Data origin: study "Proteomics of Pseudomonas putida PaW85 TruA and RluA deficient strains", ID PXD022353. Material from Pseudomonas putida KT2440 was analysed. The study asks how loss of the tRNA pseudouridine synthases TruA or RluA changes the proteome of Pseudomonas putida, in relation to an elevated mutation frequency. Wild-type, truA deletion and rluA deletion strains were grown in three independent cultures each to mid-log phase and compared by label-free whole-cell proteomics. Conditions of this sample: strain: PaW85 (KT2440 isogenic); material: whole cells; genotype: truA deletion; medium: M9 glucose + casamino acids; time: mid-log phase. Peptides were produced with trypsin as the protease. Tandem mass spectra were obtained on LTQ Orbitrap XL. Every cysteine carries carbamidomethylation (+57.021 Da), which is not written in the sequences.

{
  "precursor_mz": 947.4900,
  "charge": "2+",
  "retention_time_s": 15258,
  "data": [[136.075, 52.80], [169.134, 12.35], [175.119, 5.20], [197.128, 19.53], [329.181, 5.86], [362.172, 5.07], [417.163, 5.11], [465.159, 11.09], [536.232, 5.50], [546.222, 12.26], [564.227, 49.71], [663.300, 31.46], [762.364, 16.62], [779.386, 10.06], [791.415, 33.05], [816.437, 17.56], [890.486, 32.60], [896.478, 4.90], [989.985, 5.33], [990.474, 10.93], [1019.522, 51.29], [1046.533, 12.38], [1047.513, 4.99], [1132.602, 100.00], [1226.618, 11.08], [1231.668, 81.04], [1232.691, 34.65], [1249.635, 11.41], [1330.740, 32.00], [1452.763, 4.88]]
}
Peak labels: 791.42 -> y_7, 890.49 -> y_8, 1019.52 -> y_9, 1132.60 -> y_10, 1231.67 -> y_11, 1330.74 -> y_12, 417.16 -> b_4, 564.23 -> b_5, 663.30 -> b_6, 762.36 -> b_7, 546.22 -> b_5-H2O, 536.23 -> a_5, 362.17 -> int. DFV, 465.16 -> int. SDDF
Peptide candidates:
1. VSDDFVVLEVSDTVELK [90%]
Modifications: none
Chemical formula: C84H136N18O31
Explained intensity: 68%
Backbone bonds with an ion: 7 of 16
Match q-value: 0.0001
Precursor neutral mass: 1892.965 Da
Residues whose order the peaks leave open: V1-D4, S11-K17